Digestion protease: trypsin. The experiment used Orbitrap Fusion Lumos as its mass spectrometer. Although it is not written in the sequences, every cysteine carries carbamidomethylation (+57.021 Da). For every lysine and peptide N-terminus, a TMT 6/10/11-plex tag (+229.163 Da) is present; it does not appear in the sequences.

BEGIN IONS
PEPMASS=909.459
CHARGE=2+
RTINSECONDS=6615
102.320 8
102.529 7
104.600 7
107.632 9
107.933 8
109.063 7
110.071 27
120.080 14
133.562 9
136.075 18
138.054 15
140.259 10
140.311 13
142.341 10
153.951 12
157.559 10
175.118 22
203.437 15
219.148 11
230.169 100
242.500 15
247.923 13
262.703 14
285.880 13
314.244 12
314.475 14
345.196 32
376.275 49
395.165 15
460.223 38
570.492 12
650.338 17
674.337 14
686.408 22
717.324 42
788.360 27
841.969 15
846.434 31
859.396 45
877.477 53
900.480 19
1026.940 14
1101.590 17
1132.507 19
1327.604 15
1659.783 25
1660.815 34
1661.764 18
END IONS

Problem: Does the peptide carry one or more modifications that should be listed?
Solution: None to report.

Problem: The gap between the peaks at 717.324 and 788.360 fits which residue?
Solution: The gap equals 71.036 and corresponds to alanine (A), which has a residue mass of 71.037.

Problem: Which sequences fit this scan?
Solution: DDQEAALCFYK, 99%

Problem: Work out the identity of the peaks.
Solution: immonium F = 120.08 | immonium Y = 136.08 | cleaved tag = 230.17 | b1 = 345.20 | y1 = 376.28 | b2 = 460.22 | y3 = 686.41 | b4 = 717.32 | b5 = 788.36 | y4 = 846.43 | b6 = 859.40 | y7 = 1101.59 | b8 = 1132.51

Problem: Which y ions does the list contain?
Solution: y1, y3, y4 and y7.

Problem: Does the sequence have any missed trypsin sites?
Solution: Missed cleavages: none.

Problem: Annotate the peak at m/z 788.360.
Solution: m/z 788.360 is identified as b5, representing the first 5 residues (DDQEA), charge 1+.